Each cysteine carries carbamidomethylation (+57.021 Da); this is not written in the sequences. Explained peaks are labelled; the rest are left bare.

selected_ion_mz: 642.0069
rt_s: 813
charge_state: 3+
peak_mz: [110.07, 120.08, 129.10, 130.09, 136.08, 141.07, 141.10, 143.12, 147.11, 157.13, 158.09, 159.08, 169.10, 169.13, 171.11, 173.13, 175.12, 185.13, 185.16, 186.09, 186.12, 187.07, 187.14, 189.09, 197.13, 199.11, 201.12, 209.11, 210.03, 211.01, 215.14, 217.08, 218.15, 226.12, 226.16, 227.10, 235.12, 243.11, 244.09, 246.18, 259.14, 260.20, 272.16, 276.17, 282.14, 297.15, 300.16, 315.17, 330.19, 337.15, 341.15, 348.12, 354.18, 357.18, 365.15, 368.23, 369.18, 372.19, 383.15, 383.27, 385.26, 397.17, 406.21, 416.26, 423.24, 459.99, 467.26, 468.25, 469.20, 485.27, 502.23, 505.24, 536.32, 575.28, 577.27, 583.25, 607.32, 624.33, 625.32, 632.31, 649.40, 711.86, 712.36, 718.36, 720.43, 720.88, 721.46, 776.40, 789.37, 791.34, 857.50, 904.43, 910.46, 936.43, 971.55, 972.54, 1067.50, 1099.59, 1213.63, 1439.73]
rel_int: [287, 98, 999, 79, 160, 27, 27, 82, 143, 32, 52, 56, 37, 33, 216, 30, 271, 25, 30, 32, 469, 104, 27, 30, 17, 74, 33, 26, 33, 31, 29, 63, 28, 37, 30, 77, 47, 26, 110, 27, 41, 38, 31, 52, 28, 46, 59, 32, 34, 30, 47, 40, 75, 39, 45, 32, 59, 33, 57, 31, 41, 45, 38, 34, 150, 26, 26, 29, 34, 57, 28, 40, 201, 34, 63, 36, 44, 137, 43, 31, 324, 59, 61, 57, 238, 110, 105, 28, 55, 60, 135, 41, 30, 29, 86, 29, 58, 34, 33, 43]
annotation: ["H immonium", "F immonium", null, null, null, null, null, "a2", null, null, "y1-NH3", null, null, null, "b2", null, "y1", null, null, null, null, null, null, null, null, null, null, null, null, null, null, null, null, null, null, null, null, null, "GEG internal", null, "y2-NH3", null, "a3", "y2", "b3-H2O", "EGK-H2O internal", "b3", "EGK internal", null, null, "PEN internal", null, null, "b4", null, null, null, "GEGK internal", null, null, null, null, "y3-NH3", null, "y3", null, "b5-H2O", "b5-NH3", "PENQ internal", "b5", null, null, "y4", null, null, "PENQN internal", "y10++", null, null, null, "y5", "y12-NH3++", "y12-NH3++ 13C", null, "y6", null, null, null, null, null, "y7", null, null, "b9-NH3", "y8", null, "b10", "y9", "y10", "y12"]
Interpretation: LGEGKPENQNHALIFTR (65%); or LGEGKPENQNHAIIFTR (25%); or IGEGKPENQNHAIIFTR (5%)

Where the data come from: Cleaved with trypsin. Measured on Q Exactive.